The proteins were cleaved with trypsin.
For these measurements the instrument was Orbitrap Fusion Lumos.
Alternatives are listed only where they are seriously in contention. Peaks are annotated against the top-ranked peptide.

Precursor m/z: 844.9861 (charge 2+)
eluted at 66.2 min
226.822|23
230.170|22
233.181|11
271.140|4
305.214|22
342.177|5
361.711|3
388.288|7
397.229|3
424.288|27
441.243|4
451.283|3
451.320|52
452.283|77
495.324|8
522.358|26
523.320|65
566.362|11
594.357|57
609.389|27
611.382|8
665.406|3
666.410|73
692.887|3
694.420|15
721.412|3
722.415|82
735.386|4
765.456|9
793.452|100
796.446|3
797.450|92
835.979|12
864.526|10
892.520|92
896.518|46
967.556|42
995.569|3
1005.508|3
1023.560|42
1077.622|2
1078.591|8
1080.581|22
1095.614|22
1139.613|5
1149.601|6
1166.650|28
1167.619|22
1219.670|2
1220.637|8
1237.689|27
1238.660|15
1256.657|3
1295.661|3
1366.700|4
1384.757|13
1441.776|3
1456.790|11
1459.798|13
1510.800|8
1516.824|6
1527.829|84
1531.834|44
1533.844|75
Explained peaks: int(AAQ) = 271.140; cleaved tag = 305.214; int(AAQA) = 342.177; a1+ = 424.288; y1+ = 451.320; b1+ = 452.283; a2+ = 495.324; y2+ = 522.358; b2+ = 523.320; a3+ = 566.362; b3+ = 594.357; y3+ = 609.389; y4+ = 666.410; a4+ = 694.420; b4+ = 722.415; a5+ = 765.456; b5+ = 793.452; y5+ = 797.450; precursor-H2O++ = 835.979; a6+ = 864.526; b6+ = 892.520; y6+ = 896.518; y7+ = 967.556; a7+ = 995.569; b7+ = 1023.560; y8-NH3+ = 1078.591; b8+ = 1080.581; y8+ = 1095.614; a9+ = 1139.613; b9-H2O+ = 1149.601; y9+ = 1166.650; b9+ = 1167.619; y10-H2O+ = 1219.670; b10-H2O+ = 1220.637; y10+ = 1237.689; b10+ = 1238.660
Peptide candidates:
#1 [+304.2071]-FAAQAVMGSAK[+304.2071] (high, 99%)
PTMs: a TMTpro tag on the N-terminus and a TMTpro tag on K11
Chemical formula: C63[13C]14H127N15[15N]4O20S
Calculated mass: 1687.9577 Da
Matched intensity: 76%
Backbone bonds with an ion: 10 of 10
Observed mass: 1687.958 Da
Residues the ladder does not order: none